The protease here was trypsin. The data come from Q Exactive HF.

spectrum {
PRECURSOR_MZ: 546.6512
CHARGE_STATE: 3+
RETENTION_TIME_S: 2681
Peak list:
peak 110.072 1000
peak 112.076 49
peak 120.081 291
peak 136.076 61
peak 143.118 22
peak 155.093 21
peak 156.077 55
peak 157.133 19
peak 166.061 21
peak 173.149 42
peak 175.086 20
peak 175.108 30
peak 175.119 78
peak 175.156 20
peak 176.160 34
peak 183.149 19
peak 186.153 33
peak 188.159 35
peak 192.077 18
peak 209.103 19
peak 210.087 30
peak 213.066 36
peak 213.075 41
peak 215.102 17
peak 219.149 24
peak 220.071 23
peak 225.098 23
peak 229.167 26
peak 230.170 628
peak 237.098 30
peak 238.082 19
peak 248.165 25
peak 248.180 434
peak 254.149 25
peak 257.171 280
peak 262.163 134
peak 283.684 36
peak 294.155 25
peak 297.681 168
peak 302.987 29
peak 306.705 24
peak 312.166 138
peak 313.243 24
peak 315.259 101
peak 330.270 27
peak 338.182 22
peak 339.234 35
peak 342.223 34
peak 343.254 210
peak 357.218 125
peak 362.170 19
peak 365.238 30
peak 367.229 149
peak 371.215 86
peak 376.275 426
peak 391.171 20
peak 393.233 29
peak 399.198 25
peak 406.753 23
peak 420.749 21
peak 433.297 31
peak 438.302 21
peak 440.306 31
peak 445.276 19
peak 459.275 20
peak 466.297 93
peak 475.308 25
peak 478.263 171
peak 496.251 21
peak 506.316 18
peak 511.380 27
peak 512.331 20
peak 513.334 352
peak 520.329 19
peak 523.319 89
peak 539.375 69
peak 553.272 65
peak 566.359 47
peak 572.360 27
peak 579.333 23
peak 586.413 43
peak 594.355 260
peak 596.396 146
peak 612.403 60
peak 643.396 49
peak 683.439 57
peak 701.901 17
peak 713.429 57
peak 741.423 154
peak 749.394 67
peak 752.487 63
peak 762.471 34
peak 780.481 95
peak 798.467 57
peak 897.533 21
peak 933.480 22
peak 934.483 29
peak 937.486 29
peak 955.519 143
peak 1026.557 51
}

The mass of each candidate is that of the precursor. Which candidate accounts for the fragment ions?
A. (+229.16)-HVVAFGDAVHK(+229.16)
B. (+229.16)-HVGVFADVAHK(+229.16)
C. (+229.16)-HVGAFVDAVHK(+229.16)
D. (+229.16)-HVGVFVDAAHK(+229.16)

(+229.16)-HVGAFVDAVHK(+229.16), choice C. b and y ions that find a matching peak: 14 for A, 13 for B, 21 for C and 7 for D.

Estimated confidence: 99%
Peak labels: Imm-H = 110.07, Imm-F = 120.08, int. VD = 215.10, tag ion = 230.17, y2²⁺ = 257.17, b3²⁺ = 262.16, b4²⁺ = 297.68, y3²⁺ = 306.71, a1 = 339.23, y4²⁺ = 342.22, int. FVD = 362.17, b1 = 367.23, b5²⁺ = 371.22, y1 = 376.28, b6²⁺ = 420.75, a2 = 438.30, b2 = 466.30, b7²⁺ = 478.26, y2 = 513.33, b3 = 523.32, a4 = 566.36, b4 = 594.36, y3 = 612.40, y4 = 683.44, a5 = 713.43, b5 = 741.42, y5 = 798.47, y6 = 897.53, b7 = 955.52, b8 = 1026.56